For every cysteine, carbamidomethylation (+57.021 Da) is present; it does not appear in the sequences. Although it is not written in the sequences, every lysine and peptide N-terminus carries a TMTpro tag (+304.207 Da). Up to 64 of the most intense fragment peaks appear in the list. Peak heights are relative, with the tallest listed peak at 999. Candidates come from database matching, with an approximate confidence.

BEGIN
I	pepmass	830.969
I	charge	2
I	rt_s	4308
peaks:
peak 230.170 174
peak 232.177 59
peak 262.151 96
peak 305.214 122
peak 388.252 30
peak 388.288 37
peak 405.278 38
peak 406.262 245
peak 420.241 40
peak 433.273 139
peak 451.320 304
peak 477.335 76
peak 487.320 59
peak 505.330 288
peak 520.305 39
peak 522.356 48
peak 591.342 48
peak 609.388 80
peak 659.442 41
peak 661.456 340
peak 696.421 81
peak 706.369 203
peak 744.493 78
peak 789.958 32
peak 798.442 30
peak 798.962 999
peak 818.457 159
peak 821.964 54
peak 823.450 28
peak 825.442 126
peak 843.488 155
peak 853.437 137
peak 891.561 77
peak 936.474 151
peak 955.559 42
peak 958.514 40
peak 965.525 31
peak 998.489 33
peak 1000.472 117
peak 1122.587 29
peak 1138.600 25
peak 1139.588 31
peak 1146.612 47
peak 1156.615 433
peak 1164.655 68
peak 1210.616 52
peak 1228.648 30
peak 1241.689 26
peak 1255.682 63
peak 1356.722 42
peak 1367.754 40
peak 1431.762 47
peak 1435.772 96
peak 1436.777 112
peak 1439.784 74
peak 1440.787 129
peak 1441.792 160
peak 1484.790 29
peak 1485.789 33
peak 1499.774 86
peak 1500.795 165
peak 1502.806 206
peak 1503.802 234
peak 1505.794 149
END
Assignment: QSADFM[Oxidation]PLK
Assignment confidence: firm
Molecular formula: C62[13C]14H123N13[15N]4O21S | Share of listed intensity explained: 44% | Backbone bonds with an ion: 7 of 8 | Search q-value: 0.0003 | Neutral mass: 1659.923 Da
Assignments: 305.214 intact tag, 405.278 a1, 433.273 b1, 451.320 y1, 520.305 b2, 591.342 b3, 661.456 y3, 706.369 b4, 744.493 y4-64, 798.962 p-64(2+), 821.964 p-18(2+), 825.442 a5, 853.437 b5, 891.561 y5-64, 936.474 b6-64, 955.559 y5, 1000.472 b6, 1146.612 b8-64, 1164.655 y8-64, 1210.616 b8, 1228.648 y8

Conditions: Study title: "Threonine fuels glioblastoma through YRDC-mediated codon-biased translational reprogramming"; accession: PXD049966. In terms of species, the sample is from Homo sapiens. Recorded for this sample: strain: GSC456; material: glioblastoma stem cells; health: glioblastoma; fraction: 04. The digest was prepared with trypsin. MS instrument: Orbitrap Fusion Lumos | fragmentation: HCD.